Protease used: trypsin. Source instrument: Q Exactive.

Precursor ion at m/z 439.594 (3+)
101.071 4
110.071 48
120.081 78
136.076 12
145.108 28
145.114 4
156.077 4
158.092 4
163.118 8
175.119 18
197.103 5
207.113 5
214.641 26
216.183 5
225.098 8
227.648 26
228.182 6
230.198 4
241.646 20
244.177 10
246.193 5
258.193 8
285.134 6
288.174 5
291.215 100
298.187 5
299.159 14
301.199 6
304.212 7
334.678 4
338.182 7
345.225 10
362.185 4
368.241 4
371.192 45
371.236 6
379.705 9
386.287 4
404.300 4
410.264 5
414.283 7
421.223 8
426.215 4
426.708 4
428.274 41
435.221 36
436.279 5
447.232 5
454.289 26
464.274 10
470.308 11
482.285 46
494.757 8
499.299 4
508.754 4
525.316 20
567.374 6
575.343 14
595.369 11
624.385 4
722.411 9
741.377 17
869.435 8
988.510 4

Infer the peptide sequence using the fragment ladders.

Converting the precursor at m/z 439.594 (3+) to neutral mass gives 1315.760 Da.

The y series is read from the C-terminus and starts from water plus a proton (19.018):
y1 291.215: +272.197 = K(+144.10)
y2 428.274: +137.059 = H
y3 575.343: +147.069 = F
y4 722.411: +147.068 = F
Gap from the last y ion to MH+: 594.36 = an unassigned stretch

b ladder as read from the N-terminus, with a proton (1.007) as the base:
b1 258.193: +257.186 = L/I with the terminal +144.10
b2 345.225: +87.032 = S
b3 482.285: +137.060 = H
b4 595.369: +113.084 = L/I

With a calculated mass of 1315.764 Da, [+144.1021]-ISHLFFHK[+144.1021] is the matched peptide. The mass differences alone cannot distinguish L from I.

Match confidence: 99%
Peak assignments:
291.215	y1
428.274	y2
214.641	y2^2
575.343	y3
288.174	y3^2
722.411	y4
258.193	b1
345.225	b2
482.285	b3
241.646	b3^2
595.369	b4
298.187	b4^2
410.264	y2-H2O
464.274	b3-H2O
230.198	a1
454.289	a3
567.374	a4
197.103	internal-SH-CO
225.098	internal-SH
285.134	internal-FH
338.182	internal-SHL
110.071	immonium H
120.081	immonium F
145.108	tag ion